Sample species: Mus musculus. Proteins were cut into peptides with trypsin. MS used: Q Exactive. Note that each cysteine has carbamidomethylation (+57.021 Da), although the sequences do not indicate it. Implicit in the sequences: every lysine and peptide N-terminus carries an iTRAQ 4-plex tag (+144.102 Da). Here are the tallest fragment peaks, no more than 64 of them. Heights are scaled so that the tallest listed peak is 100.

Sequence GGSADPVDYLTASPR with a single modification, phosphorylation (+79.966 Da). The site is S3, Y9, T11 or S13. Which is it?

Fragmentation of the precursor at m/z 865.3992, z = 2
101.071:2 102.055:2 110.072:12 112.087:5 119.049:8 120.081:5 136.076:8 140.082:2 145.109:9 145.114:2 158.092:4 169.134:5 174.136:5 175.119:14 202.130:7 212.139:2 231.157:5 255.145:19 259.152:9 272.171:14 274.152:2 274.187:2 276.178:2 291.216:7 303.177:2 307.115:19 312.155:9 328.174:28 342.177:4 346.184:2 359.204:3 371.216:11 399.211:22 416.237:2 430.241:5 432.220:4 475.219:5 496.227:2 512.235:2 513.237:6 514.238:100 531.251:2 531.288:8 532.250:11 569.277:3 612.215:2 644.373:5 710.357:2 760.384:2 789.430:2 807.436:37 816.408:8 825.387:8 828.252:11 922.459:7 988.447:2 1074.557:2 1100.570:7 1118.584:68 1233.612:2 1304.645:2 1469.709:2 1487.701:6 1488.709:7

The modified site is S3, giving GGS[Phospho]ADPVDYLTASPR. Putting the modification on S3 matches y7 at 807.436, y8 at 922.459 and y10 at 1118.584; putting it on Y9 does not. Ion(s) y5 at 531.288, y7 at 807.436 and y10 at 1118.584: match for S3, no match for T11. The modification must be on S3, not on S13, to fit y5 at 531.288, y7 at 807.436 and y10 at 1118.584.

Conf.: 99%
Peak annotations: imm. R-17 = 112.087, imm. Y = 136.076, intact tag = 145.109, y1-17 = 158.092, a1 = 174.136, y1 = 175.119, b1 = 202.130, a2 = 231.157, y2-17 = 255.145, b2 = 259.152, y2 = 272.171, DPV internal = 312.155, b3-98 = 328.174, y3-17 = 342.177, y3 = 359.204, b4-98 = 399.211, y4 = 430.241, PVDY internal = 475.219, b5-98 = 514.238, y5 = 531.288, b5 = 612.215, y6 = 644.373, b7-98 = 710.357, y7-18 = 789.430, y7 = 807.436, parent-98^2 = 816.408, b8-98 = 825.387, y8 = 922.459, b9-98 = 988.447, y10-18 = 1100.570, y10 = 1118.584, y11 = 1233.612, y12 = 1304.645